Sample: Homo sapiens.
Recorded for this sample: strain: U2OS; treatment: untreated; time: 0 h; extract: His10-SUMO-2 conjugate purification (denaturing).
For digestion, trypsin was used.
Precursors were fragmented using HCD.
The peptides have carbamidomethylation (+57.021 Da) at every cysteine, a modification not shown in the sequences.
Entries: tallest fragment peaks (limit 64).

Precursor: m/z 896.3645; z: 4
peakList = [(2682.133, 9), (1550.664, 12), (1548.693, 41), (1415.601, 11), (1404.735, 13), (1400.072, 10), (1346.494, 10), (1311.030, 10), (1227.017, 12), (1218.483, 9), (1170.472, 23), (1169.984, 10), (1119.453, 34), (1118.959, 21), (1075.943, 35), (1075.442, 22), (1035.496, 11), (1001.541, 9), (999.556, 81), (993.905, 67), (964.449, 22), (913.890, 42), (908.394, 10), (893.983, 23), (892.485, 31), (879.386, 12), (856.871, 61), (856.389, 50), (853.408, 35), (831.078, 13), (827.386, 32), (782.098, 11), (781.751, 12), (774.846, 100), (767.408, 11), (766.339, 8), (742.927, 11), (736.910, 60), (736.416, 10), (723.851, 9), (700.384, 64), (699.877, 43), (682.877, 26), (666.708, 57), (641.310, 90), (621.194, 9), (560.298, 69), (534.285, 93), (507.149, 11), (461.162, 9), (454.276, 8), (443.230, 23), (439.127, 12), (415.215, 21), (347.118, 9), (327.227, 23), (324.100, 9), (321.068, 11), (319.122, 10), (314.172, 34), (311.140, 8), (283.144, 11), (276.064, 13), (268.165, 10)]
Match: EAIFYCCWNTSYCDYPCQQAHWPEHMK via the M+1 peak, probable
Molecular formula: C158H213N41O46S5 | Theoretical neutral mass: 3580.4192 Da | Bond coverage: 12 of 26 | Protein's organism: Homo sapiens | Neutral mass: 3581.429 Da (M+1 peak)
Peaks accounted for:
415.215  y3
641.310  y5
827.386  y6
964.449  y7
1035.496  y8
1548.693  y12
774.846  y12 2+
856.389  y13 2+
913.890  y14 2+
993.905  y15 2+
1075.442  y16 2+
1118.959  y17 2+
314.172  b3
766.339  y12-NH3 2+
1311.030  y20-NH3 2+
443.230  b4-H2O
439.127  internal YCD
461.162  internal CWN
507.149  internal CCW
621.194  internal CCWN
1075.943  y16 2+ 13C
1119.453  y17 2+ 13C